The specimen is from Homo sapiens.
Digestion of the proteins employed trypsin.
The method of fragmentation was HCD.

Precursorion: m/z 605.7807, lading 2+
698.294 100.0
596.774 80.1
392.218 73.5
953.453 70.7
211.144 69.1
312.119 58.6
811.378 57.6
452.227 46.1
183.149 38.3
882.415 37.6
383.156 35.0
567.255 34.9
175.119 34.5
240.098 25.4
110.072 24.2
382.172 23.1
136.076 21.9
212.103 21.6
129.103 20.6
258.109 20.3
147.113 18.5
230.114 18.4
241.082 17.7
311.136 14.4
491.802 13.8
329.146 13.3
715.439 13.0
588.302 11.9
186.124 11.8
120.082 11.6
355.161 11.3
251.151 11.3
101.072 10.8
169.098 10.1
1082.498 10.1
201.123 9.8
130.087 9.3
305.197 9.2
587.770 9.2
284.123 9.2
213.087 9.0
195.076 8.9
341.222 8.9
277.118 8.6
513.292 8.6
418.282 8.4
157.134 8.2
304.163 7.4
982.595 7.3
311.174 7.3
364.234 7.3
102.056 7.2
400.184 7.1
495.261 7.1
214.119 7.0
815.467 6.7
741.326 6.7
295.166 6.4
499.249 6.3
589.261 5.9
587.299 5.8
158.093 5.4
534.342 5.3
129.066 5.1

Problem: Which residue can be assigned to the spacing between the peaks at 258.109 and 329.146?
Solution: The observed gap, 71.037, agrees with the residue mass of alanine (A), 71.037.

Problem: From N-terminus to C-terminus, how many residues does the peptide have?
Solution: 10 amino acid residues.

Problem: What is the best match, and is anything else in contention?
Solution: QEAAIMDYNR (confidence 0.99)

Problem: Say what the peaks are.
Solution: a1+ at 101.072, imm E at 102.056, imm Y at 136.076, y1-NH3+ at 158.093, y1+ at 175.119, a2+ at 230.114, b2-H2O+ at 240.098, b2-NH3+ at 241.082, b2+ at 258.109, b3-H2O+ at 311.136, b3-NH3+ at 312.119, b3+ at 329.146, b4-H2O+ at 382.172, b4-NH3+ at 383.156, b4+ at 400.184, y3+ at 452.227, b5-H2O+ at 495.261, y4+ at 567.255, parent-H2O++ at 596.774, y5+ at 698.294, b7-H2O+ at 741.326, y6+ at 811.378, y7+ at 882.415, y8+ at 953.453, y9+ at 1082.498

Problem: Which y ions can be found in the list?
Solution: y1, y3, y4, y5, y6, y7, y8 and y9.